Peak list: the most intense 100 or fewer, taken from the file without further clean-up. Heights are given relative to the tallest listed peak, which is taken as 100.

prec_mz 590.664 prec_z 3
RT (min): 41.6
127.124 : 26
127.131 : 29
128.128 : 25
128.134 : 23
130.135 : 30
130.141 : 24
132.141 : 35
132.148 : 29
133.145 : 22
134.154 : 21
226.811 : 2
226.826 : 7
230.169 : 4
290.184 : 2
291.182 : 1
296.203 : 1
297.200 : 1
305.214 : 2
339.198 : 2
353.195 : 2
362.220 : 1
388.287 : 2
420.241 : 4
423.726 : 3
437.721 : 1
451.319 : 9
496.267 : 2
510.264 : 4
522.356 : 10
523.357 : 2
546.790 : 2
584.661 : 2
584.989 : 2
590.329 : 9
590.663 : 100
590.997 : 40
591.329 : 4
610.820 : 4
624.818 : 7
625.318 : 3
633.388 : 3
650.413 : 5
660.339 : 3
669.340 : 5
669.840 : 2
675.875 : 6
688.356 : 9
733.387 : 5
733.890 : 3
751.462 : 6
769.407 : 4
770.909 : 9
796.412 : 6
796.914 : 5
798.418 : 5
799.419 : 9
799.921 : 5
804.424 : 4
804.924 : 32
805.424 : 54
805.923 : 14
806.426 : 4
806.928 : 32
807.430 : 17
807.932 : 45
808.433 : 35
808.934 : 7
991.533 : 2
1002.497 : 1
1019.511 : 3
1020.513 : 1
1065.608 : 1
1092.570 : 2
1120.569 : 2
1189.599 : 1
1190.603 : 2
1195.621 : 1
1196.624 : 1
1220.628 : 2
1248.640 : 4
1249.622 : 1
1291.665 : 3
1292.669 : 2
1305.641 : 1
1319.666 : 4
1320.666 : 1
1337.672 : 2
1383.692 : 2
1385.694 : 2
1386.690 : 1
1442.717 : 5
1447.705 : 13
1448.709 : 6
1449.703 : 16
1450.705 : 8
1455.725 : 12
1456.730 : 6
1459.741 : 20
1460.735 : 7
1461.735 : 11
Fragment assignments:
| m/z | ion |
|---|---|
| 127.124 | reporter |
| 127.131 | reporter |
| 128.128 | reporter |
| 128.134 | reporter |
| 130.135 | reporter |
| 130.141 | reporter |
| 132.141 | reporter |
| 132.148 | reporter |
| 133.145 | reporter |
| 134.154 | reporter |
| 305.214 | tag ion |
| 353.195 | b3^2 |
| 420.241 | b1 |
| 437.721 | b4-NH3^2 |
| 451.319 | y1 |
| 510.264 | b5^2 |
| 522.356 | y2 |
| 523.357 | y2 isotope |
| 584.661 | parent-H2O^3 |
| 590.663 | parent^3 |
| 590.997 | parent^3 isotope |
| 591.329 | parent^3 2nd isotope |
| 624.818 | b7^2 |
| 625.318 | b7^2 isotope |
| 633.388 | y3-NH3 |
| 650.413 | y3 |
| 660.339 | b8^2 |
| 675.875 | y8^2 |
| 688.356 | b3-NH3 |
| 751.462 | y4 |
| 991.533 | a5 |
| 1002.497 | b5-NH3 |
| 1019.511 | b5 |
| 1020.513 | b5 isotope |
| 1065.608 | y6 |
| 1092.570 | a6 |
| 1120.569 | b6 |
| 1220.628 | a7 |
| 1248.640 | b7 |
| 1291.665 | a8 |
| 1292.669 | a8 isotope |
| 1319.666 | b8 |
| 1320.666 | b8 isotope |
Top candidate: [+304.2071]-DREWQTQAK[+304.2071]
Assignment confidence: confident
Calculated monoisotopic mass: 1768.9717 Da
Matched intensity: 52%
Bond coverage: 6 of 8
Source protein: Uncharacterized protein (Bd2587, Q6MK27)
Residues: 224-232
Organism: Bdellovibrio bacteriovorus

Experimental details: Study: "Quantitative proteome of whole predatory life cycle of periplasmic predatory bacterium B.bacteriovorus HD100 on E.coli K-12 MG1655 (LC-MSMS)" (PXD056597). In terms of species, the sample is from Bdellovibrio bacteriovorus HD100. Digestion was done with trypsin. Which instrument? Orbitrap Fusion Lumos.